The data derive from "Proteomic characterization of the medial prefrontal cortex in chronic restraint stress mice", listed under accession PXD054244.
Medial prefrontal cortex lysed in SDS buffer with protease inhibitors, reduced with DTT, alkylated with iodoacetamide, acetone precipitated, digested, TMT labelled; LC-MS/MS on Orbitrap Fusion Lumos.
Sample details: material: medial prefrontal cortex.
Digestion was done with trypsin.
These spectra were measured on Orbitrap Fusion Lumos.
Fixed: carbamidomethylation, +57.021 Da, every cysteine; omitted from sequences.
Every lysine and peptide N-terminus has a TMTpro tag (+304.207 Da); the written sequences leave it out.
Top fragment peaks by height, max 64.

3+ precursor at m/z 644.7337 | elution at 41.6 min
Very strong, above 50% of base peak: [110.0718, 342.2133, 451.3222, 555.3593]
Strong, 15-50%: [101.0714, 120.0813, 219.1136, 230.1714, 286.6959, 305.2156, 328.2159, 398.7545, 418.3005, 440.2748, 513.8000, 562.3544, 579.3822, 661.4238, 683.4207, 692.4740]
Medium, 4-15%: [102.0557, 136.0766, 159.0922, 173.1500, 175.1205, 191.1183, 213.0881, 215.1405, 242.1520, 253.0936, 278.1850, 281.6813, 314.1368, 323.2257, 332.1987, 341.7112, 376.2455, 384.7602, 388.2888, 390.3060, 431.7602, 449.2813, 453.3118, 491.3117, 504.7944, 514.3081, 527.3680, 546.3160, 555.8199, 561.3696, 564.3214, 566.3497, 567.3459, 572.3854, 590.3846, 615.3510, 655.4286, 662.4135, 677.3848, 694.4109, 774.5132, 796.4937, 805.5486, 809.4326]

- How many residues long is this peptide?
  It has 11 residues.

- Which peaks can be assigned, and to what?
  {"451.3222": "y1", "579.3822": "y2", "692.4740": "y3", "805.5486": "y4", "418.3005": "b1", "555.3593": "b2", "278.1850": "b2++", "683.4207": "b3", "342.2133": "b3++", "796.4937": "b4", "398.7545": "b4++", "449.2813": "b5++", "513.8000": "b6++", "564.3214": "b7++", "561.3696": "y2-H2O", "562.3544": "y2-NH3", "281.6813": "y2-NH3++", "440.2748": "b5-H2O++", "504.7944": "b6-H2O++", "555.8199": "b7-NH3++", "390.3060": "a1", "527.3680": "a2", "655.4286": "a3", "215.1405": "internal LT", "242.1520": "internal QL", "101.0714": "immonium Q", "102.0557": "immonium E", "110.0718": "immonium H", "305.2156": "whole tag"}

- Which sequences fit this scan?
  * LHQLTETLIQK, near certain

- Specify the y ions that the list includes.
  y1, y2, y3 and y4.